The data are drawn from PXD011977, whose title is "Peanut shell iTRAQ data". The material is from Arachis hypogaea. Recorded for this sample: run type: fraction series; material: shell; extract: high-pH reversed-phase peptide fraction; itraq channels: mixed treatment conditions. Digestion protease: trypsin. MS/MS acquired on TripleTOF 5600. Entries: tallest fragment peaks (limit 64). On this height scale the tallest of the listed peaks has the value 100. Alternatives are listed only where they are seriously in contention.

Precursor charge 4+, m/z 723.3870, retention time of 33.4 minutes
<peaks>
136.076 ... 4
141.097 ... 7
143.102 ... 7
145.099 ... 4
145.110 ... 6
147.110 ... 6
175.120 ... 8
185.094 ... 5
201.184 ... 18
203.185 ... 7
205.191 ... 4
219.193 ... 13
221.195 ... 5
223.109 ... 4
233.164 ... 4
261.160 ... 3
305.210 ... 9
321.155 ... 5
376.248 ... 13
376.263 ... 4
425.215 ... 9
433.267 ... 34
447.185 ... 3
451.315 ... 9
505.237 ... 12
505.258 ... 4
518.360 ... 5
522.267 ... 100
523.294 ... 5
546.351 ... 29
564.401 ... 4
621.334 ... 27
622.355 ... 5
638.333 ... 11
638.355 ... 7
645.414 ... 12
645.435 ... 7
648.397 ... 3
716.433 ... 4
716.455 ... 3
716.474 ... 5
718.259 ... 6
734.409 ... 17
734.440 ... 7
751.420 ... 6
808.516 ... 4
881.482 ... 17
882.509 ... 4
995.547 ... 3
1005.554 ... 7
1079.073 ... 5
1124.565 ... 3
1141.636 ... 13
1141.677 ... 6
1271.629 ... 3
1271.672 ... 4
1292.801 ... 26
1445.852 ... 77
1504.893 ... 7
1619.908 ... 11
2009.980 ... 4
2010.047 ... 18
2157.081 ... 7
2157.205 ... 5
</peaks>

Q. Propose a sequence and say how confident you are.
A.
#1 [iTRAQ8plex]-QLVASGK[iTRAQ8plex]PDN[Deamidated]FGGEFLVPSYR (confidence 95%)

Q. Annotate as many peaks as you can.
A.
Y immonium: 136.076
y1: 175.120
internal FL-CO: 233.164
internal FL: 261.160
intact tag: 305.210
y2-NH3: 321.155
y3: 425.215
b1: 433.267
y4-NH3: 505.237
a2: 518.360
y4: 522.267
b2: 546.351
y5: 621.334
b3: 645.414
internal ASGK[iTRAQ8plex]: 648.397
b4: 716.455
y6: 734.409
y7: 881.482
b14(2+): 1005.554
b15(2+): 1079.073
y10: 1124.565
y11: 1271.629
b7: 1292.801
b9: 1504.893
b10: 1619.908
b14: 2010.047
y17-H2O: 2157.081